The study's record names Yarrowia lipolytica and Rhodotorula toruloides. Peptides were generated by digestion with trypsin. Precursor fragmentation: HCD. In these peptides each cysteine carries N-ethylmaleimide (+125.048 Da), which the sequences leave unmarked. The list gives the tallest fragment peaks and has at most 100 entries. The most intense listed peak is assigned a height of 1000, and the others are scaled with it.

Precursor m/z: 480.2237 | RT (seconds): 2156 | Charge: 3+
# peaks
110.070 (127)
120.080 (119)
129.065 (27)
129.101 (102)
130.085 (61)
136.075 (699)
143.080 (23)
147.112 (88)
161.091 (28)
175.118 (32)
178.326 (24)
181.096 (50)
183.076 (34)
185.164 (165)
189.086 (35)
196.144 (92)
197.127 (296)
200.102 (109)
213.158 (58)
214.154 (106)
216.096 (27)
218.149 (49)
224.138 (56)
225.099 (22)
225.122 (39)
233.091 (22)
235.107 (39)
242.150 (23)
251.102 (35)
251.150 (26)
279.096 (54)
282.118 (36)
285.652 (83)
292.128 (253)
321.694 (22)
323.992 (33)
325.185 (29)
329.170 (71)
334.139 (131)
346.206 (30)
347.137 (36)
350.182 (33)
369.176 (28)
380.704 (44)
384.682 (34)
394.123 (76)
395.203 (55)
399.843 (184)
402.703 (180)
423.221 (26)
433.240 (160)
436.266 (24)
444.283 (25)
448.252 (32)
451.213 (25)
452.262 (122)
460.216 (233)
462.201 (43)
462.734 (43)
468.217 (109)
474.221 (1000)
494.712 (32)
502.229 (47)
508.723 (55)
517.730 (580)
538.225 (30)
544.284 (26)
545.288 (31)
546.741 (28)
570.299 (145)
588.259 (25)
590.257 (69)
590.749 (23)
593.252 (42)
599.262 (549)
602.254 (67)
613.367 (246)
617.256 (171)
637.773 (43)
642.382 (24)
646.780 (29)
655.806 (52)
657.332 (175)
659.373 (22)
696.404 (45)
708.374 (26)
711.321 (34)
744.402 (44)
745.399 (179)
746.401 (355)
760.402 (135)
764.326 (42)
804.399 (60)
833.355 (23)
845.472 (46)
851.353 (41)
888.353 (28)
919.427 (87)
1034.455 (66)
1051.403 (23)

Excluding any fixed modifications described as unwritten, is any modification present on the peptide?
None to report.

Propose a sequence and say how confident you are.
QLYDDFSHSQAK
How sure: confident, 99%

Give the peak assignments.
474.22 -> p-H2O³⁺, 136.08 -> imm. Y, 517.73 -> y9²⁺, 599.26 -> y10²⁺, 460.22 -> y8²⁺, 399.84 -> y10³⁺, 402.70 -> y7²⁺, 657.33 -> y6, 617.26 -> b5-H2O, 433.24 -> y4, 570.30 -> y5, 110.07 -> imm. H, 120.08 -> imm. F, 200.10 -> internal QA, 214.15 -> a2, 129.10 -> y1-H2O, 147.11 -> y1, 919.43 -> y8, 285.65 -> y5²⁺, 394.12 -> internal YDD, 329.17 -> y6²⁺, 590.26 -> y10-H2O²⁺, 602.25 -> b10-H2O²⁺, 1034.46 -> y9, 130.09 -> y1-NH3, 804.40 -> y7, 224.14 -> b2-H2O, 508.72 -> y9-H2O²⁺, 279.10 -> internal YD, 655.81 -> y11²⁺, 218.15 -> y2, 502.23 -> b4-H2O, 637.77 -> b11-H2O²⁺, 764.33 -> b6-H2O, 851.35 -> b7-H2O, 225.12 -> b2-NH3, 235.11 -> internal FS, 251.10 -> internal YD-CO, 494.71 -> b8-H2O²⁺, 538.23 -> b9-H2O²⁺, 346.21 -> y3, 646.78 -> b11²⁺, 216.10 -> internal SQ, 451.21 -> y8-H2O²⁺, 242.15 -> b2, 590.75 -> y10-NH3²⁺, 225.10 -> internal SH